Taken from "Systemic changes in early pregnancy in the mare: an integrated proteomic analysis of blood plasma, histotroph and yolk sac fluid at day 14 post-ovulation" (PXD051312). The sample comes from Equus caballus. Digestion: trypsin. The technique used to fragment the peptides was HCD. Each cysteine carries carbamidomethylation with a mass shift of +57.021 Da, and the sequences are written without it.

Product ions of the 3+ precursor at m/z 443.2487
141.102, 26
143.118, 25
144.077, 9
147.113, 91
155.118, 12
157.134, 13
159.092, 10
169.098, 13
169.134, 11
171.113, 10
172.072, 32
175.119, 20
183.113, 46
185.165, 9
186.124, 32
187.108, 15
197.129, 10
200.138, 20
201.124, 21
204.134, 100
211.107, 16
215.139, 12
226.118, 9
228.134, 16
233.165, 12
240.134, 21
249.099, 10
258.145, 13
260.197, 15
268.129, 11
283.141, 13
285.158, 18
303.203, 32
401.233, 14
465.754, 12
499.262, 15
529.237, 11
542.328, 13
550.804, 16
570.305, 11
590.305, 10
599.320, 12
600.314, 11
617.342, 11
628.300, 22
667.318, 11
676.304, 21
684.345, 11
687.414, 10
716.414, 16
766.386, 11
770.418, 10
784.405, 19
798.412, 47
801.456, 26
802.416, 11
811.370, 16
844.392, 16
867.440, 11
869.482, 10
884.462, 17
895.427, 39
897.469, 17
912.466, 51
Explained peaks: 147.11 (y1) | 204.13 (y2) | 303.20 (y3) | 687.41 (y6) | 801.46 (y7) | 401.23 (y7++) | 465.75 (y8++) | 550.80 (y10++) | 228.13 (b2) | 285.16 (b3) | 186.12 (y2-H2O) | 187.11 (y2-NH3) | 599.32 (y11-NH3++) | 211.11 (b2-NH3) | 268.13 (b3-NH3) | 200.14 (a2) | 499.26 (ENRV internal)
Matches:
1. INGLENRVEVGK, 0.99
PTMs: none
Error: -1.0 ppm
Matched intensity: 36%
Backbone bonds with an ion: 8 of 11
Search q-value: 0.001
Protein: Filamin B (FLNB, A0A5F5PVA4)
Location: 949-960
Protein's organism: Equus caballus